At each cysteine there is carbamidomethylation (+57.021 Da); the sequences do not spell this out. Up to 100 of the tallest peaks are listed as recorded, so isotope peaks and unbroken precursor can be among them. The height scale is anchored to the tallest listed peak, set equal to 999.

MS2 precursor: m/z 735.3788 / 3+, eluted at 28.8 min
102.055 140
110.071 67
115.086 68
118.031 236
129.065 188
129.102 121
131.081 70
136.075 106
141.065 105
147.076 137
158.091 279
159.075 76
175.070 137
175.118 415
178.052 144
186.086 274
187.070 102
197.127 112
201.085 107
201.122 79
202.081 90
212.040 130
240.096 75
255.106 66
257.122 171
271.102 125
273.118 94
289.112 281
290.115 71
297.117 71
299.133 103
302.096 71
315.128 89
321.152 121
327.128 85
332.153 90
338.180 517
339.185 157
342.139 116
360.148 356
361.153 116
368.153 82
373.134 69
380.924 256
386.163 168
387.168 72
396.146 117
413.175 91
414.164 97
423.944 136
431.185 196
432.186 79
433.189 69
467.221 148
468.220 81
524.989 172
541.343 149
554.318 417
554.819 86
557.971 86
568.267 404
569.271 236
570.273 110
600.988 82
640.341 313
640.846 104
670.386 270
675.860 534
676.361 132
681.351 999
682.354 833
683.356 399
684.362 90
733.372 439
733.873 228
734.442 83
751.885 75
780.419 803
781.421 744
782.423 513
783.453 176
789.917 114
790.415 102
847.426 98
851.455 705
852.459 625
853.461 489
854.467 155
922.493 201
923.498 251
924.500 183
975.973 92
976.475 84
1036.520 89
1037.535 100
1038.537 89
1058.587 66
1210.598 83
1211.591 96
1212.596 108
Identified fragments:
  675.860 y15 2+
  733.372 y16 2+
  554.318 y12 2+
  175.118 y1
  640.341 y14 2+
  158.091 y1-NH3
  733.873 y16 2+ 13C
  541.343 y5
  102.055 Imm-E
  676.361 y15 2+ 13C
  789.917 y17 2+
  640.846 y14 2+ 13C
  790.415 y17 2+ 13C
  847.426 y18 2+
  975.973 y21 2+
  554.819 y12 2+ 13C
  976.475 y21 2+ 13C
Hits:
1. PRAGEDLDAGDGAAGGPRPGLVR (0.90)
Formula: C91H150N32O32
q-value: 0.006
Species: Streptomyces coelicolor
Order not shown by the fragments: P1-R2, A3-E5, G10-D11, G12-R18, P19-V22

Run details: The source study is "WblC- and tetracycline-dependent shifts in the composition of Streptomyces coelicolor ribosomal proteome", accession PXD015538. Sample from Streptomyces coelicolor A3(2). Conditions of this sample: strain: A3(2); material: 70S ribosome fraction; genotype: wild type; treatment: untreated. The peptides come from proteins digested with trypsin. Fragmentation was carried out by HCD, with Q Exactive as the instrument.